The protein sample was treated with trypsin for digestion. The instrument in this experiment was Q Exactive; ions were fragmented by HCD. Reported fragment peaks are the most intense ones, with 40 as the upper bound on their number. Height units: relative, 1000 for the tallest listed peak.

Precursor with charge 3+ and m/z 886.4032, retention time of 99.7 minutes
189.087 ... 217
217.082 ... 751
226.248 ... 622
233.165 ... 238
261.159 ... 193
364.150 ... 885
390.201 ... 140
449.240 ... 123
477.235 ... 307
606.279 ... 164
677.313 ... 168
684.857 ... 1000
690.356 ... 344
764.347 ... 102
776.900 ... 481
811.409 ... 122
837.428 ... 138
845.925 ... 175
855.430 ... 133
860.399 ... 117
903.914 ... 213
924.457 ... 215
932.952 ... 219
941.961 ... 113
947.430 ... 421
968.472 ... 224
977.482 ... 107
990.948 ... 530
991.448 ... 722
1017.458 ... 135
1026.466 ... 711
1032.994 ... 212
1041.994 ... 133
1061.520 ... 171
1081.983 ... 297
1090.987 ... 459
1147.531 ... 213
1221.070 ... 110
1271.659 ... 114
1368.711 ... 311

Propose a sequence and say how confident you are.
SEFLEASSSS(+79.97)PSPPLHSFPSSFPR
Match confidence: 0.98

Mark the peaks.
[(690.356, "y6"), (837.428, "y7 +F"), (924.457, "y8 +S"), (1061.520, "y9 +H"), (1271.659, "y11 +PL"), (1368.711, "y12 +P"), (684.857, "y12^2"), (776.900, "y14^2 +PS"), (860.399, "y15^2 +S(+79.97)"), (903.914, "y16^2 +S"), (947.430, "y17^2 +S"), (990.948, "y18^2 +S"), (1026.466, "y19^2 +A"), (1090.987, "y20^2 +E"), (1147.531, "y21^2 +L"), (1221.070, "y22^2 +F"), (217.082, "b2 +SE"), (364.150, "b3 +F"), (477.235, "b4 +L"), (606.279, "b5 +E"), (677.313, "b6 +A"), (764.347, "b7 +S"), (811.409, "y15-98^2"), (941.961, "y18-98^2"), (977.482, "y19-98^2"), (1017.458, "y19-18^2"), (1041.994, "y20-98^2"), (1081.983, "y20-18^2"), (189.087, "a2"), (449.240, "a4"), (233.165, "int FL-28"), (261.159, "int FL"), (390.201, "int EFL"), (991.448, "y18^2 13C")]

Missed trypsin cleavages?
No missed sites.